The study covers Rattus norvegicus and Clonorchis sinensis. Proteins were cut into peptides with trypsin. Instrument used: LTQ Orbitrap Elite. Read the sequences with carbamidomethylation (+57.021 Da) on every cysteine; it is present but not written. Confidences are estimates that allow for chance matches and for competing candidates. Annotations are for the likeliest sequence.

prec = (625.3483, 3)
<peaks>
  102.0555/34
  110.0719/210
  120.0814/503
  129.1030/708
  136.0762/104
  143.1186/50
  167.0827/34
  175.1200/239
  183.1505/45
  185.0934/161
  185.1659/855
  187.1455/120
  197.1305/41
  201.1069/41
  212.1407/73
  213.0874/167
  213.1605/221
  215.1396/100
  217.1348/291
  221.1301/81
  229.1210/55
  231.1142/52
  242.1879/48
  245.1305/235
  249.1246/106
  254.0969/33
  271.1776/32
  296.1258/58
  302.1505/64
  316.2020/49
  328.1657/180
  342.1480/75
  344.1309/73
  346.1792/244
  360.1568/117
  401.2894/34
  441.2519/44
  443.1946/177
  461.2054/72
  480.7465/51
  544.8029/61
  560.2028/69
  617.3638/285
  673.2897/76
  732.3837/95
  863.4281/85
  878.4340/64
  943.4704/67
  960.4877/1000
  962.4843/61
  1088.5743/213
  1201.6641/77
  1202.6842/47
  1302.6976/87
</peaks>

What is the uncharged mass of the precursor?
1873.023 Da [(m/z − 1.00728) × 3].

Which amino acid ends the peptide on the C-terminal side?
The residue is arginine (R).

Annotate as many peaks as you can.
175.1200 y1, 401.2894 y3, 617.3638 y5, 732.3837 y6, 863.4281 y7, 960.4877 y8, 480.7465 y8++, 1088.5743 y9, 544.8029 y9++, 1201.6641 y10, 1302.6976 y11, 213.1605 b2, 271.1776 y2-NH3, 943.4704 y8-NH3, 185.1659 a2, 185.0934 int(DP-CO), 187.1455 int(TI-CO), 197.1305 int(TI-H2O), 213.0874 int(DP), 215.1396 int(TI), 217.1348 int(PF-CO), 221.1301 int(FT-CO), 229.1210 int(ID), 231.1142 int(FT-H2O), 242.1879 int(IK), 245.1305 int(PF), 249.1246 int(FT), 328.1657 int(PFT-H2O), 344.1309 int(PMD), 346.1792 int(PFT), 360.1568 int(DPF), 461.2054 int(DPFT), 560.2028 int(PMDSE), 673.2897 int(PMDSEL), 102.0555 imm(E), 120.0814 imm(F)

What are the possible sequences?
  VIDPFTIKPMDSELLR 99%

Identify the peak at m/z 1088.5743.
Ion y9 is the peak at m/z 1088.5743: the last 9 residues (KPMDSELLR), charge 1+.